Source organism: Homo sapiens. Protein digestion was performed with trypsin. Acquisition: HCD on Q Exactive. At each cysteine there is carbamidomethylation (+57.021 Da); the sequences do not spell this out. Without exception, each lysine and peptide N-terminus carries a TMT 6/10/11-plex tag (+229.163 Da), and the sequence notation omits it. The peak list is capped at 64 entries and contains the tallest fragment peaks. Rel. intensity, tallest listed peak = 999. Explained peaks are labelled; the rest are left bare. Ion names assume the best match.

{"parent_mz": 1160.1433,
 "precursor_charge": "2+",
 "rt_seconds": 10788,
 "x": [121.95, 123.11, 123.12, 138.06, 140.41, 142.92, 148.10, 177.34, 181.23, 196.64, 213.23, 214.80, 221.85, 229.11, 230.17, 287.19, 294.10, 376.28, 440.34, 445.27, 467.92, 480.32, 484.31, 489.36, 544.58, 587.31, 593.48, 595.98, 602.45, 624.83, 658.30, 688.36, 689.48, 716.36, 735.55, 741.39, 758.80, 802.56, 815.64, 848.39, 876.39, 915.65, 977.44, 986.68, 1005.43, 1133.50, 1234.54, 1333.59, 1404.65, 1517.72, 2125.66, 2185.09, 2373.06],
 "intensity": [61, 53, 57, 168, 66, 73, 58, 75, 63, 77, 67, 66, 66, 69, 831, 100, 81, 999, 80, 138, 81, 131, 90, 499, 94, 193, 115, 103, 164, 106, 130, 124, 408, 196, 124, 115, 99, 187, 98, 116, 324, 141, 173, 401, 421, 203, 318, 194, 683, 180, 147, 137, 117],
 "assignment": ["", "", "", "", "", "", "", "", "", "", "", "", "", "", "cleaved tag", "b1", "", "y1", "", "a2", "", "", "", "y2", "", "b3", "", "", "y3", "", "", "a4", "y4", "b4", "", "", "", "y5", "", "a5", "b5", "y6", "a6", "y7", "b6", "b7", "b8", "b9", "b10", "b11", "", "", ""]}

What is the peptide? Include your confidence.
GWNECEQTVALLSLLK
Estimated confidence: 99%